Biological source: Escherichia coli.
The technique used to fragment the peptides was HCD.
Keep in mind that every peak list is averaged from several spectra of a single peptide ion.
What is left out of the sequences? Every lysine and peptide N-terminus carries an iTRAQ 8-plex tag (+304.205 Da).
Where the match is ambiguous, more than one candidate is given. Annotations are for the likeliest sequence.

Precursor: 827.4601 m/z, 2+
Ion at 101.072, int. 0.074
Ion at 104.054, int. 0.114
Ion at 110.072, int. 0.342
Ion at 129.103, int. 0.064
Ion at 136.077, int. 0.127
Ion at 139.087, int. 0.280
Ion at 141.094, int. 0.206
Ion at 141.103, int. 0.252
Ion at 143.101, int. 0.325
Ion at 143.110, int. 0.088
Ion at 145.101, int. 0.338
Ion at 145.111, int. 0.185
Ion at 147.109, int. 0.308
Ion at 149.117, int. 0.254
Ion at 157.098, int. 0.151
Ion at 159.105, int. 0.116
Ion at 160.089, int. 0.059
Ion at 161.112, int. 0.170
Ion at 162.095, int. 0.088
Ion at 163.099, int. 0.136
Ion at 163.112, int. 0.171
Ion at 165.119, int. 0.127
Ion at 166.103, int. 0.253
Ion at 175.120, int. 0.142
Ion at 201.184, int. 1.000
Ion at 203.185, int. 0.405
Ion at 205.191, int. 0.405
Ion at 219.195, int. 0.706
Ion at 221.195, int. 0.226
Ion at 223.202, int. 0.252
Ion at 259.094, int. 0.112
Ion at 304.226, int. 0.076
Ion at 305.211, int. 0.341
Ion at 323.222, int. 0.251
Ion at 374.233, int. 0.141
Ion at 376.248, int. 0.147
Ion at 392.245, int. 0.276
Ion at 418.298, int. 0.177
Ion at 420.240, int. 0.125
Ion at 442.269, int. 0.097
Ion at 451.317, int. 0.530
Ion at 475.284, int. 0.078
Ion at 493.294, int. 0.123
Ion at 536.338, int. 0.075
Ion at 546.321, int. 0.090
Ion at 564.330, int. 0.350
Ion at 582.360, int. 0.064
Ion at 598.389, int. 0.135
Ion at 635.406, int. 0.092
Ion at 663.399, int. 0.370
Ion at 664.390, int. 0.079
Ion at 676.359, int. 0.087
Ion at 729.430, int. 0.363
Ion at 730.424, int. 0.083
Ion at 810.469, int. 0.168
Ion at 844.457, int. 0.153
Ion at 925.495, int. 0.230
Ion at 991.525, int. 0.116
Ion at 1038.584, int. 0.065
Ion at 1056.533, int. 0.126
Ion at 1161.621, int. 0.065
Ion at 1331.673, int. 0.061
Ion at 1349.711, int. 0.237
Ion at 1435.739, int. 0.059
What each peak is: y1 451.317, b4 663.399, y3 729.430, b3 564.330, cleaved tag 305.211, b1 392.245, b6 925.495, b5 810.469, y4 844.457, y2 598.389, b7 1056.533, b2 493.294, y5 991.525, imm. M 104.054, a4 635.406, b3-H2O 546.321, y3 M+1 730.424, b2-H2O 475.284, a3 536.338, y7 1161.621
Ranking:
1. STAVFN[Deamidated]MFK (99%)
Modified residues: deamidation on N6 | Calculated mass: 1652.9057 Da | Cleavages seen: 8 of 8 | Protein: Protein YciN (yciN, P0AB61) | Protein positions: 61-69 | Taxon: Escherichia coli | Stretches of unproven order: none